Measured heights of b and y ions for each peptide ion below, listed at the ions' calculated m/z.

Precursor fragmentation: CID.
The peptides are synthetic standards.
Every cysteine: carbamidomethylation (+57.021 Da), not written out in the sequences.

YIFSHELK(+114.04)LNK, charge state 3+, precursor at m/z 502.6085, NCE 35
277.155: 7% "b2"
374.240: 1% "y3"
541.801: 3% "y8++"
566.793: 1% "b8++"
615.336: 100% "y9++"
671.878: 4% "y10++"

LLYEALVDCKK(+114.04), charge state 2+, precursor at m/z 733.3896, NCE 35
227.175: 2% "b2"
261.156: 7% "y1"
382.192: 1% "y5++"
389.251: 6% "y2"
390.239: 8% "b3"
438.734: 2% "y6++"
474.253: 4% "y7++"
519.281: 12% "b4"
538.774: 5% "y8++"
549.281: 39% "y3"
590.318: 21% "b5"
603.315: 6% "b10++"
620.306: 52% "y9++"
664.308: 100% "y4"
676.848: 74% "y10++"
703.403: 34% "b6"
763.377: 73% "y5"
802.471: 35% "b7"
876.461: 45% "y6"
917.498: 13% "b8"
947.498: 43% "y7"
1076.541: 18% "y8"
1077.529: 7% "b9"
1205.623: 5% "b10"
1239.604: 16% "y9"

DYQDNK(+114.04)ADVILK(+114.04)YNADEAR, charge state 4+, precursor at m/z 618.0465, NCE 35
245.616: 1% "y4++"
246.156: 3% "y2"
279.098: 4% "b2"
338.156: 1% "y6++"
360.840: 1% "y8+++"
375.199: 4% "y3"
398.535: 1% "y9+++"
407.156: 3% "b3"
419.688: 13% "y7++"
436.230: 6% "y10+++"
439.686: 5% "b6++"
469.253: 6% "y11+++"
475.204: 9% "b7++"
490.226: 13% "y4"
507.595: 4% "y12+++"
522.183: 3% "b4"
531.274: 5% "y13+++"
532.718: 16% "b8++"
540.757: 39% "y8++"
544.606: 6% "b12+++"
561.263: 30% "y5"
582.252: 41% "b9++"
597.299: 100% "y9++"
598.960: 12% "b13+++"
636.226: 6% "b5"
636.974: 4% "b14+++"
638.794: 27% "b10++"
650.001: 7% "y15+++"
653.841: 37% "y10++"
660.653: 9% "b15+++"
675.306: 6% "y6"
688.343: 12% "y16+++"
695.336: 16% "b11++"
698.996: 3% "b16+++"
703.375: 11% "y11++"
731.029: 10% "y17+++"
760.889: 17% "y12++"
765.689: 3% "b18+++"
785.384: 4% "y18+++"
796.407: 14% "y13++"
816.405: 17% "b12++"
838.369: 4% "y7"
878.364: 5% "b6"
897.936: 4% "b13++"
917.476: 1% "y14++"
949.401: 3% "b7"
974.498: 1% "y15++"
990.477: 2% "b15++"
1047.990: 5% "b16++"
1064.428: 5% "b8"
1163.496: 4% "b9"

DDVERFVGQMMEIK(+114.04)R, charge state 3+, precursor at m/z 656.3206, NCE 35
209.132: 2% "y2++"
231.061: 3% "b2"
265.674: 5% "y3++"
330.130: 7% "b3"
381.674: 4% "b6++"
395.716: 18% "y5++"
417.257: 48% "y2"
431.209: 7% "b7++"
459.172: 10% "b4"
461.236: 22% "y6++"
523.749: 48% "b9++"
525.265: 15% "y7++"
530.341: 76% "y3"
553.776: 36% "y8++"
589.269: 63% "b10++"
603.310: 15% "y9++"
615.273: 17% "b5"
659.383: 9% "y4"
676.844: 6% "y10++"
719.310: 26% "b12++"
754.895: 15% "y11++"
762.342: 18% "b6"
775.853: 18% "b13++"
790.424: 100% "y5"
819.416: 48% "y12++"
861.410: 60% "b7"
868.950: 24% "y13++"
896.921: 8% "b14++"
918.432: 18% "b8"
921.464: 47% "y6"
926.464: 6% "y14++"
1046.490: 43% "b9"
1049.523: 5% "y7"
1106.545: 11% "y8"
1177.531: 24% "b10"
1308.571: 3% "b11"
1437.614: 3% "b12"

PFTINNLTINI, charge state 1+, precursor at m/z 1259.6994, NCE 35
459.260: 4% "b4"
573.361: 21% "y5"
687.404: 23% "y6"
800.430: 73% "b7"
801.446: 6% "y7"
901.478: 23% "b8"
914.531: 4% "y8"
1014.562: 100% "b9"
1015.578: 8% "y9"
1128.605: 71% "b10"
1162.647: 2% "y10"

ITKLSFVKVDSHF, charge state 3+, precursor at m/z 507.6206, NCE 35
152.076: 1% "y2++"
166.086: 5% "y1"
215.139: 10% "b2"
228.663: 1% "b4++"
253.106: 1% "y4++"
272.179: 2% "b5++"
302.640: 3% "y5++"
303.145: 6% "y2"
343.234: 6% "b3"
345.713: 2% "b6++"
366.687: 9% "y6++"
390.177: 29% "y3"
395.247: 5% "b7++"
416.222: 7% "y7++"
456.318: 8% "b4"
459.295: 25% "b8++"
489.756: 28% "y8++"
533.272: 17% "y9++"
543.350: 5% "b5"
566.342: 24% "b10++"
589.814: 31% "y10++"
604.273: 28% "y5"
609.858: 5% "b11++"
653.861: 71% "y11++"
678.388: 18% "b12++"
690.419: 7% "b6"
704.385: 100% "y12++"
732.367: 14% "y6"
789.487: 15% "b7"
831.436: 3% "y7"
917.582: 7% "b8"
978.504: 1% "y8"
1065.536: 3% "y9"
1178.620: 2% "y10"

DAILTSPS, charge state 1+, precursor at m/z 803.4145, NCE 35
300.155: 7% "b3"
391.182: 4% "y4"
413.239: 11% "b4"
504.266: 12% "y5"
514.287: 26% "b5"
601.319: 100% "b6"
617.350: 5% "y6"
688.388: 9% "y7"

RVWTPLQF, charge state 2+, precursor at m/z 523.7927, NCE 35
166.086: 17% "y1"
256.177: 1% "b2"
294.145: 15% "y2"
320.682: 14% "b5++"
377.224: 33% "b6++"
407.229: 2% "y3"
441.253: 100% "b7++"
442.256: 20% "b3"
504.282: 39% "y4"
543.304: 57% "b4"
605.329: 11% "y5"
753.441: 32% "b6"
881.499: 46% "b7"